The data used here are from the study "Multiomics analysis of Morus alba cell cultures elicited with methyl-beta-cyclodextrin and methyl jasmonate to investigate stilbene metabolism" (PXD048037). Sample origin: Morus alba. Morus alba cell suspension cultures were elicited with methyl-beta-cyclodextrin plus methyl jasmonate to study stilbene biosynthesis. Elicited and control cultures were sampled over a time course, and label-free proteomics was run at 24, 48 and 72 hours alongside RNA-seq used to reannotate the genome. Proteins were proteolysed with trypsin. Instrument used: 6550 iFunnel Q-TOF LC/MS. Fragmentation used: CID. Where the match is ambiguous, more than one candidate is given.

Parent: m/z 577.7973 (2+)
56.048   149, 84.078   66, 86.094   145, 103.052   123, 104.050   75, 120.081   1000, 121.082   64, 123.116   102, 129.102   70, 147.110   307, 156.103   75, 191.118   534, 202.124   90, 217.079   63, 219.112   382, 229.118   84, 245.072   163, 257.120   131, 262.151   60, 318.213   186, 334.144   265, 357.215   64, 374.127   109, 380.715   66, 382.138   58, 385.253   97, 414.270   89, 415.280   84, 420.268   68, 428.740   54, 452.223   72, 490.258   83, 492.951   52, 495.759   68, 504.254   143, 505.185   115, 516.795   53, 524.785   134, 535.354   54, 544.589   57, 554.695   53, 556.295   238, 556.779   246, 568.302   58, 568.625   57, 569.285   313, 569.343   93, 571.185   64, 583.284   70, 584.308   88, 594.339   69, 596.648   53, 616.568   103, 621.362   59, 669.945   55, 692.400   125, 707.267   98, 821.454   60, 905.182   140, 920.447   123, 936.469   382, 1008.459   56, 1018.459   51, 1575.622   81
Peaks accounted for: imm(F) (120.081), a2 (191.118), b2 (219.112), y7 (936.469), parent-NH3 2+ (569.285), y1 (147.110), b3 (334.144), y2 (318.213), int DE (245.072), imm(L/I) (86.094), y8 2+ (504.254), y5 (692.400), b6-NH3 (707.267), y3-NH3 (414.270), y1-H2O (129.102), imm(F) isotope (121.082), int DE-CO (217.079), y6 (821.454), b8 (1008.459)
Best match: FADENFIK(+43.01)K, probability 90%
PTMs: carbamylation on K8
Formula: C53H79N13O16
Monoisotopic mass: 1153.5768 Da
Share of listed intensity explained: 53%